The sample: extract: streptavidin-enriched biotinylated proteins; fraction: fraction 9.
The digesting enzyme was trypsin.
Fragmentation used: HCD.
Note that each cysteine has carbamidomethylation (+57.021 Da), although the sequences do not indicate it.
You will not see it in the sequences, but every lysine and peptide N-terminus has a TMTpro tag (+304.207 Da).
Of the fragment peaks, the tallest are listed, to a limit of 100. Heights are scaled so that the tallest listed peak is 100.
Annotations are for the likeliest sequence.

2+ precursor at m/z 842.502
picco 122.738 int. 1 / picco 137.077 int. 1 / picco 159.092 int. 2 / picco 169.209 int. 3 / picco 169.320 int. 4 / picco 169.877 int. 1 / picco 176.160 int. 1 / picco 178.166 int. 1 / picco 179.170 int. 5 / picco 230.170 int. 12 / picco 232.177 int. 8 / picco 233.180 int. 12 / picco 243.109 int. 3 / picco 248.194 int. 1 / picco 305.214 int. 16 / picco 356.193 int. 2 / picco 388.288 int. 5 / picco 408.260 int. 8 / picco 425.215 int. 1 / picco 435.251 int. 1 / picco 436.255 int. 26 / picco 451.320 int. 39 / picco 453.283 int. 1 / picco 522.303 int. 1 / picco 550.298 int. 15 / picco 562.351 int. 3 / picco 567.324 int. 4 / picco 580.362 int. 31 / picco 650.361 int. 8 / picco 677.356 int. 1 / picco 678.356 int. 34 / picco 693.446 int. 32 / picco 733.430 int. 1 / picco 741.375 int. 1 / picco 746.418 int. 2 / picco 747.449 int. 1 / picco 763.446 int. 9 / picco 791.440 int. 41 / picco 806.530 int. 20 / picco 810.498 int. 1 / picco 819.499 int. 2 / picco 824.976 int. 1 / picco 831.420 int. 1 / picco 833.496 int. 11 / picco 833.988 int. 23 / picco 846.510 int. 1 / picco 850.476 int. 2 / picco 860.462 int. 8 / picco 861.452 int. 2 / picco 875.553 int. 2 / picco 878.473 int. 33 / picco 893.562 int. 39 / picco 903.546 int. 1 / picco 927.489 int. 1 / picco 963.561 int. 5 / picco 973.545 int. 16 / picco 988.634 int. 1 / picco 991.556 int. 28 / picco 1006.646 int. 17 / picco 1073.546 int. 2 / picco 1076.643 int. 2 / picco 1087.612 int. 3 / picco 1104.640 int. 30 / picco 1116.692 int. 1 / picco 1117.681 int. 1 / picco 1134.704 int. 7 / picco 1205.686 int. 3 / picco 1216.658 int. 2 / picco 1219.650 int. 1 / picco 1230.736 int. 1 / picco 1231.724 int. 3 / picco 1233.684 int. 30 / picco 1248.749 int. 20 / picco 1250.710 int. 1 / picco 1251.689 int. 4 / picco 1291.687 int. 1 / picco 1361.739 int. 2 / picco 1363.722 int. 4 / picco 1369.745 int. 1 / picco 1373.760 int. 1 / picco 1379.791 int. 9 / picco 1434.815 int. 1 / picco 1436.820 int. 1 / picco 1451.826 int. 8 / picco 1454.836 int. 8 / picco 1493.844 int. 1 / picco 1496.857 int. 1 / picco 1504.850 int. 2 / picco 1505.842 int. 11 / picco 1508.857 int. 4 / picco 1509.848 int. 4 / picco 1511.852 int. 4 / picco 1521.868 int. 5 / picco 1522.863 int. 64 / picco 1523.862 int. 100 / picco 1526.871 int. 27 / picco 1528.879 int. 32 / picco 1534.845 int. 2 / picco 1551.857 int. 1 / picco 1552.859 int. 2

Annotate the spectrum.
y1 = 451.32 | y2 = 580.36 | y3 = 693.45 | y4 = 806.53 | y5 = 893.56 | y6 = 1006.65 | y7 = 1134.70 | y8 = 1248.75 | b1 = 436.26 | b2 = 550.30 | b3 = 678.36 | b4 = 791.44 | b5 = 878.47 | b6 = 991.56 | b7 = 1104.64 | b8 = 1233.68 | y2-H2O = 562.35 | y5-H2O = 875.55 | y6-H2O = 988.63 | y7-H2O = 1116.69 | y7-NH3 = 1117.68 | y8-H2O = 1230.74 | y8-NH3 = 1231.72 | b5-H2O = 860.46 | b5-NH3 = 861.45 | b6-H2O = 973.55 | b7-NH3 = 1087.61 | b8-NH3 = 1216.66 | a1 = 408.26 | a2 = 522.30 | a3 = 650.36 | a4 = 763.45 | a5 = 850.48 | a6 = 963.56 | a7 = 1076.64 | a8 = 1205.69 | parent-H2O^2 = 833.50 | parent-NH3^2 = 833.99 | int(NQ) = 243.11 | int(NQL) = 356.19 | intact tag = 305.21

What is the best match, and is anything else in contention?
MNQLSLLEK (near certain, 99%)

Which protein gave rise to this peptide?
EH domain-binding protein 1 (Ehbp1, Q69ZW3), residues 1133 to 1141.

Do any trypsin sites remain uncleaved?
No missed cleavages.